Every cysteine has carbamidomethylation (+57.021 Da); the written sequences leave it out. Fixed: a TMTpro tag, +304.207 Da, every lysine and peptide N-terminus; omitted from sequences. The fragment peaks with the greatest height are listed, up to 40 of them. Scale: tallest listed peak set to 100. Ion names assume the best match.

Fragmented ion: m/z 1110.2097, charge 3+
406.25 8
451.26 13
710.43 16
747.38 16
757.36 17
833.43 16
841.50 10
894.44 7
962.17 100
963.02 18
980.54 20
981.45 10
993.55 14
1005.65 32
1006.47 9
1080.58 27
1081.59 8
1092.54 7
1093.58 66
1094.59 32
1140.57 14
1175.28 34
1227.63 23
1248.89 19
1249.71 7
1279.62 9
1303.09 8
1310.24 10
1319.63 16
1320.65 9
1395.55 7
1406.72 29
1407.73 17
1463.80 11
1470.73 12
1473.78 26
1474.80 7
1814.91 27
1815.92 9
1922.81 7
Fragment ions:
mz,ion
451.26,y1
710.43,y3
841.50,y4
1227.63,y7
1470.73,y9
1922.81,y13
962.17,y13++
1005.65,y14++
1175.28,y17++
1248.89,y18++
833.43,b5
980.54,b6
1093.58,b7
1319.63,b9
1406.72,b10
1310.24,b20++
1080.58,y6-H2O
1395.55,y8-H2O
981.45,b6 isotope
1094.59,b7 isotope
1320.65,b9 isotope
1407.73,b10 isotope
What it could be:
* GADWVFLPESPPEEGWEEQMCVK (confidence 90%)
Modifications: only the fixed ones
Elemental formula: C138[13C]14H224N30[15N]4O45S2
Monoisotopic mass: 3327.6077 Da
Precursor error: -0.1 ppm
Explained intensity: 70%
Species: Homo sapiens
Observed mass: 3327.607 Da
Cleavage: one end was not made by the enzyme
Order taken from the database: G1-V5, P8-E9, P11-E14, G15-W16, E17-Q19, C21-V22

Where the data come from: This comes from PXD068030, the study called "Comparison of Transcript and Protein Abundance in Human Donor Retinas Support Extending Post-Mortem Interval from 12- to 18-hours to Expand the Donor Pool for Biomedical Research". The sample material stems from Homo sapiens. Cleavage enzyme: trypsin. The spectra come from Orbitrap Eclipse, and fragmentation was by CID. Fragments were measured at unit resolution, so match them within 0.5 m/z.